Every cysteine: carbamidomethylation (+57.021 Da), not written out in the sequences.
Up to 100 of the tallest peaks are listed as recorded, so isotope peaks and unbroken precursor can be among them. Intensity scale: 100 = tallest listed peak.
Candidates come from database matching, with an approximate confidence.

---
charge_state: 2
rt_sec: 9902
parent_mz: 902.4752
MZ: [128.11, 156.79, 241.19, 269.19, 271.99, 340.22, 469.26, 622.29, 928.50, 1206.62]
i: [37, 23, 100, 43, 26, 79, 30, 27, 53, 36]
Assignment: (ac)-LLAEETAATISAIEAMK
Reliability: uncertain
Fragment ions: 241.19 a2, 340.22 b3, 269.19 b2, 128.11 a1, 1206.62 y12, 469.26 b4

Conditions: Species: Mus musculus. Recorded for this sample: material: whole brain lysate immunoprecipitate; treatment: anti-Gαo IP, GTPγS; dose: 100 µM nucleotide; extract: gel plug in-gel tryptic digest. Digestion protease: trypsin. Acquisition instrument: Q Exactive Plus.